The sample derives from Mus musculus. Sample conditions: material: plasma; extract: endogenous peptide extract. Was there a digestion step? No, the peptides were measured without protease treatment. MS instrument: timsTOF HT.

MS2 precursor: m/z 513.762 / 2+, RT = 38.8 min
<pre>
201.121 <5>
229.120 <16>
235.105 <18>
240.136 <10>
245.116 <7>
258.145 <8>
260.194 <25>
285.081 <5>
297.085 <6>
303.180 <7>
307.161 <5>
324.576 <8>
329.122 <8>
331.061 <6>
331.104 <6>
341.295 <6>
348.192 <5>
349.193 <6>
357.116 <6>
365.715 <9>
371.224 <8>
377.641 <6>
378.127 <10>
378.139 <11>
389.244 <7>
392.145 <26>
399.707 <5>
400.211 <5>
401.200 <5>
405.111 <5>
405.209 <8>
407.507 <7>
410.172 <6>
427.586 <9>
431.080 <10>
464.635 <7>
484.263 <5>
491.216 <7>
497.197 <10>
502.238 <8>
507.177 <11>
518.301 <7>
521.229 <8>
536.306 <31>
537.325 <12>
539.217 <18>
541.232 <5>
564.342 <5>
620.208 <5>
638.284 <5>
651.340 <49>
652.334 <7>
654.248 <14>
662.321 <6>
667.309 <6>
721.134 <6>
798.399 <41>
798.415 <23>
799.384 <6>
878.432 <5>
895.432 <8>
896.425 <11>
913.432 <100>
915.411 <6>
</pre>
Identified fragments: 201.121 = a2, 229.120 = b2, 260.194 = y2, 348.192 = a3, 392.145 = internal-FDE, 399.707 = y6^2+, 491.216 = b4, 507.177 = internal-DFDE, 518.301 = y4-18, 536.306 = y4, 539.217 = internal-FDEF, 651.340 = y5, 798.399 = y6, 895.432 = y7-18, 913.432 = y7
Suggested sequence: IDFDEFLK - 60% or LDFDFEKL - 25%
The evidence is split between these peptides.
Observed mass: 1025.509 Da